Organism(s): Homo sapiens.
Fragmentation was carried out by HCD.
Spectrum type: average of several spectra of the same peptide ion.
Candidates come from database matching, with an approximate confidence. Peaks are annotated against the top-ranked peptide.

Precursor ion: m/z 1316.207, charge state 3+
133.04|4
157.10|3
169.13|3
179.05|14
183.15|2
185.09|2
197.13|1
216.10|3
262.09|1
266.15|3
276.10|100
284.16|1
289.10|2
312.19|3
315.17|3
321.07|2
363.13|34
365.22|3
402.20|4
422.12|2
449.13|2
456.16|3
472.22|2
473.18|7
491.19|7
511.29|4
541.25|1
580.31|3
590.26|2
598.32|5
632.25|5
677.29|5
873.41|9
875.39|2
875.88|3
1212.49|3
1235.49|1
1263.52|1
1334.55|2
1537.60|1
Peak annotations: 179.05 y1; 276.10 y2; 363.13 y3; 491.19 y4; 590.26 y5; 677.29 y6; 873.41 y8; 312.19 b3; 472.22 b4; 632.25 b5; 1235.49 b11; 1334.55 b12; 875.39 b15²⁺; 1212.49 b20²⁺; 1537.60 b25²⁺; 473.18 y4-H2O; 183.15 a2; 157.10 internal-PS-CO; 169.13 internal-PV-CO; 185.09 internal-PS; 197.13 internal-PV; 216.10 internal-QS; 262.09 internal-TC(cam); 266.15 internal-PVS-H2O; 284.16 internal-PVS; 289.10 internal-C(cam)Q; 315.17 internal-SVQ; 321.07 internal-C(cam)C(cam); 402.20 internal-SVQS; 422.12 internal-TC(cam)C(cam); 449.13 internal-C(cam)C(cam)Q; 511.29 internal-PVSVQ; 598.32 internal-PVSVQS; 133.04 C(cam) immonium; 875.88 b15²⁺ M+1
Proposed peptide: PITC(cam)C(cam)PSSC(cam)TAVVC(cam)RPC(cam)C(cam)WATTC(cam)C(cam)QPVSVQSPC(cam)
Chance of being right: 90%
Modified residues: carbamidomethylation on C4, carbamidomethylation on C5, carbamidomethylation on C9, carbamidomethylation on C14, carbamidomethylation on C17, carbamidomethylation on C18, carbamidomethylation on C23, carbamidomethylation on C24 and carbamidomethylation on C33; Order not shown by the fragments: P1-T3, P6-A11, V13-R15, P16-A20, T21-Q25, P26-V27